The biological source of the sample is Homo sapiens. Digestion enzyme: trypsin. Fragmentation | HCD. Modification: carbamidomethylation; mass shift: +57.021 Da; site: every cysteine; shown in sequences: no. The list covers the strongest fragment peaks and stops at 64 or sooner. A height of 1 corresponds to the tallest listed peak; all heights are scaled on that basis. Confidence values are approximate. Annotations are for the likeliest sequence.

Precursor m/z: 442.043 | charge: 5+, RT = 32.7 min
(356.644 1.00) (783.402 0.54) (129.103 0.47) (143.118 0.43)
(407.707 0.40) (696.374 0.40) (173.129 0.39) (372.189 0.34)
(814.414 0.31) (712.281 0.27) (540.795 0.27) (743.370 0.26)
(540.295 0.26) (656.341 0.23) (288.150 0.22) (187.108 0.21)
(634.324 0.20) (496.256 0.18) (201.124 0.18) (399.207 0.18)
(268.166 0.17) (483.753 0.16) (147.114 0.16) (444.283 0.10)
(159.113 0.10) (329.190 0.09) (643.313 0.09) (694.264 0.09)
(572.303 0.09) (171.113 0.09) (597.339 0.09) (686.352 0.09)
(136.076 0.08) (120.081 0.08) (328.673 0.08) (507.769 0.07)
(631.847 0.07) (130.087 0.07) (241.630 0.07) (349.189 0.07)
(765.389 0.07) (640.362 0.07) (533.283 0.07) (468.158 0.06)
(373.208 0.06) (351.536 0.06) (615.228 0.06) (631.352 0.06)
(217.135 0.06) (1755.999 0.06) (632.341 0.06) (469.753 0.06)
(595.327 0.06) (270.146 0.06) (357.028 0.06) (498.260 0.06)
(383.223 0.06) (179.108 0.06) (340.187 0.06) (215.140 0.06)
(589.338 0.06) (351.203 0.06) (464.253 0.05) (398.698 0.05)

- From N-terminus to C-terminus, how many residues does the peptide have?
  21 residues.

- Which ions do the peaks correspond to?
  y1+ +K 147.114
y3++ +LG 159.113
y6+ +SN(+0.98)H 656.341
y6++ 328.673
y7+ +S 743.370
y7++ 372.189
y8+ +A 814.414
y8++ 407.707
y9++ +L 464.253
y10++ +S 507.769
b6+ 572.303
b9++ +KHE 483.753
b10++ +L 540.295
b12++ +LS 640.362
y1-H2O+ 129.103
y1-NH3+ 130.087
y2-NH3+ 187.108
y8-H2O++ 398.698
b3-NH3+ 270.146
b12-H2O++ 631.352
b12-NH3++ 631.847
b10++ isotope 540.795

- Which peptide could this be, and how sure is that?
  KSAVADKHELLSLASSN(+0.98)HLGK
ID confidence: 99%